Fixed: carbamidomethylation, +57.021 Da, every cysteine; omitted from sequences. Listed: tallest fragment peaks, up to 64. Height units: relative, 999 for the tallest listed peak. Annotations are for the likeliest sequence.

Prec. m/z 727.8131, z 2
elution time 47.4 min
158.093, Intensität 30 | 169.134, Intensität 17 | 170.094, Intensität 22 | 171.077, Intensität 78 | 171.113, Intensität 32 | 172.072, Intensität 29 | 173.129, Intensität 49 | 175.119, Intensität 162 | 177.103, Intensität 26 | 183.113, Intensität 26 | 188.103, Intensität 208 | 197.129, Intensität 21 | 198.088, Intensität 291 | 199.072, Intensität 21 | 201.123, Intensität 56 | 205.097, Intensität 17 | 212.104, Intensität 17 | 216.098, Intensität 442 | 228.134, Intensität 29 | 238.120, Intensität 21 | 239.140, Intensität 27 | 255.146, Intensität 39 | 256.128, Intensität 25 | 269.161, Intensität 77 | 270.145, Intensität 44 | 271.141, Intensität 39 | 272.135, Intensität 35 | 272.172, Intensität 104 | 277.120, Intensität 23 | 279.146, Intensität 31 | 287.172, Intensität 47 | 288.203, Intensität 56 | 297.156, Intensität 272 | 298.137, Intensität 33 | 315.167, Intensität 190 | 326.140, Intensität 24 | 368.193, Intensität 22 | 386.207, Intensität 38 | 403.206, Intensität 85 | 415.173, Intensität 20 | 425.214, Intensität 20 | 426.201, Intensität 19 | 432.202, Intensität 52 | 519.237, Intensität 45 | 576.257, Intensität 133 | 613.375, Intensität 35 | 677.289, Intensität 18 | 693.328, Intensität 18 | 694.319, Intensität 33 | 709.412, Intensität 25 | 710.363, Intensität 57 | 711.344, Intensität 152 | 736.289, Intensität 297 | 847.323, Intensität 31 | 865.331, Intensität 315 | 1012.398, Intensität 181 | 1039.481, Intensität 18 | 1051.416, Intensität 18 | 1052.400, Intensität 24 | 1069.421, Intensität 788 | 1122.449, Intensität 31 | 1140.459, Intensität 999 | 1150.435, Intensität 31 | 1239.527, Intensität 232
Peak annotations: y1 +R 175.119, y2 +P 272.172, y3 +C 432.202, y4 +S 519.237, y5 +G 576.257, y6 +C 736.289, y7 +E 865.331, y8 +F 1012.398, y9 +G 1069.421, y10 +A 1140.459, y11 +V 1239.527, b2 +NT 216.098, b3 +V 315.167, b4 +A 386.207, y1-NH3 158.093, y2-NH3 255.146, y3-NH3 415.173, y7-H2O 847.323, y9-H2O 1051.416, y9-NH3 1052.400, y10-H2O 1122.449, b2-H2O 198.088, b2-NH3 199.072, b3-H2O 297.156, b3-NH3 298.137, b4-H2O 368.193, b5-H2O 425.214, b5-NH3 426.201, a2 188.103, a3 287.172, internal VA 171.113, internal TV-CO 173.129, internal GF-CO 177.103, internal TV-H2O 183.113, internal TV 201.123, internal GF 205.097, internal VAG 228.134, internal FE 277.120
Top candidate: NTVAGFECGSCPR
ID confidence: 0.99
PTMs: only the fixed ones; Formula: C58H91N19O21S2; Calculated mass: 1453.6078 Da; Explained intensity: 84%; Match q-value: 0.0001; Species: Bombyx mori; Precursor neutral mass: 1453.612 Da; Order not shown by the fragments: N1-T2

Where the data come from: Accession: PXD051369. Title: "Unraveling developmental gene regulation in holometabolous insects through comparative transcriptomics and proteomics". Source organism: Bombyx mori. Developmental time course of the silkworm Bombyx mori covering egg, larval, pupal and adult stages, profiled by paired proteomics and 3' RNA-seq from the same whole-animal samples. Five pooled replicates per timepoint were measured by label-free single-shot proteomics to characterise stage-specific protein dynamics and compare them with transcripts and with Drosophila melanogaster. The sample: material: whole animal; time: pupa, day 3 post-pupation; stage: pupa. Peptides were produced with trypsin as the protease. Instrument: Orbitrap Exploris 480, HCD.